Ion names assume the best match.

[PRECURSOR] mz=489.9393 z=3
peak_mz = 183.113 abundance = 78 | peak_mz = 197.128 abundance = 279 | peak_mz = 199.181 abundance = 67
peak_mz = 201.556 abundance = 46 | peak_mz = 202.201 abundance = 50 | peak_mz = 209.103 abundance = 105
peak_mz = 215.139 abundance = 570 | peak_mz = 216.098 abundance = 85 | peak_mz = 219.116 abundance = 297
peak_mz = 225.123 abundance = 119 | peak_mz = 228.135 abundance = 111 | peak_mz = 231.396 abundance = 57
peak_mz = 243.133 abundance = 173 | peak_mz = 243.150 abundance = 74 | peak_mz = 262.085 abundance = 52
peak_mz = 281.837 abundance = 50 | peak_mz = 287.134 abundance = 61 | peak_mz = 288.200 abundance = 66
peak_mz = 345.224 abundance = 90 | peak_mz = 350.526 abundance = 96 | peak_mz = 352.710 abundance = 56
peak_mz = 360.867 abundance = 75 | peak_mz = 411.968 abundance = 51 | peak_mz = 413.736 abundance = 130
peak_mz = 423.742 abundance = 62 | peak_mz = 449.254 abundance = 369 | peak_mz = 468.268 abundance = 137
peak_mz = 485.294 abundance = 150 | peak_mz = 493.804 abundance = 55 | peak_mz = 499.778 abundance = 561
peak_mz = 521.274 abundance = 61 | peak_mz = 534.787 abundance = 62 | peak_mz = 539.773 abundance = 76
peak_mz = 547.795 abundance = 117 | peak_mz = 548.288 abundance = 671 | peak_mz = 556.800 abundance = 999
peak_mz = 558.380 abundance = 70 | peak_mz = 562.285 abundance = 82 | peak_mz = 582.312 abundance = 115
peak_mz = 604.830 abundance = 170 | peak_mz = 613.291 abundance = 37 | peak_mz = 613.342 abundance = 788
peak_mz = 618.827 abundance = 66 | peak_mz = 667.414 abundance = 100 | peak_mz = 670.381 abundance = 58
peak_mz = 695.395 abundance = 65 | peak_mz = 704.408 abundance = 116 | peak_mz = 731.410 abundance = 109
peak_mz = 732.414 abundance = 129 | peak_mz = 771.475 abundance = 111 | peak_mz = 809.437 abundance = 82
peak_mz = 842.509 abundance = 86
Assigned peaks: y4 at 485.294; y4^2+ at 243.150; y7^2+ at 413.736; y8^2+ at 449.254; y9^2+ at 499.778; y10^2+ at 556.800; y11^2+ at 613.342; b2 at 243.133; y4-NH3 at 468.268; y5-NH3 at 582.312; y6-NH3 at 695.395; y7-NH3 at 809.437; y10-H2O^2+ at 547.795; y10-NH3^2+ at 548.288; y11-NH3^2+ at 604.830; b2-H2O at 225.123; a2 at 215.139; internal NT at 216.098; internal LN at 228.135; internal NTA at 287.134
Match: ELLNTANLNPGRR
Confidence: 0.99
Modified residues: none
Monoisotopic mass: 1466.7954 Da
Error: +0.5 ppm
Bonds covered: 6 of 12
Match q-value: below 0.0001
Measured neutral mass: 1466.796 Da
Stretches of unproven order: E1-L2, N7-N9, P10-R13

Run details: Sample: Chlorobaculum tepidum TLS. Sample details: material: whole cell lysate; time: 40 hours post incubation. The proteins had been digested by trypsin. Fragmented by HCD.